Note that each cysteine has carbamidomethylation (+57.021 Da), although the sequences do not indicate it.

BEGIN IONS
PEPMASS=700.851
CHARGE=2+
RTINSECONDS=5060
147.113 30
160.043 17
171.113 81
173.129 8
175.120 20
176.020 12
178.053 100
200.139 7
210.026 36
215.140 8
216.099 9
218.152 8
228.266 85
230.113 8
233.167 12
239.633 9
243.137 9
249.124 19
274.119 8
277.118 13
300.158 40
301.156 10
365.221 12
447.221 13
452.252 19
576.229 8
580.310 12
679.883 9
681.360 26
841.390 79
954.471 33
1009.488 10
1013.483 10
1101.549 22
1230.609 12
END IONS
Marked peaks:
ion	m/z
y1	147.113
b2	171.113
y2-H2O	200.139
QS internal	216.099
y2	218.152
TQ internal	230.113
EF-CO internal	249.124
EF internal	277.118
b3	300.158
y3	365.221
b4	447.221
y4	452.252
y5	580.310
y6	681.360
y7	841.390
y8	954.471
y9	1101.549
Top hit: GIEFICTQSFAK
Conf.: high
Next best: nothing close
Modified residues: only the fixed ones; Elemental formula: C63H97N15O19S; Monoisotopic mass: 1399.6806 Da; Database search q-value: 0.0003

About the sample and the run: The sample was sourced from Temnothorax nylanderi. Digestion was done with trypsin. Spectra were acquired by HCD fragmentation; the instrument was Q Exactive HF.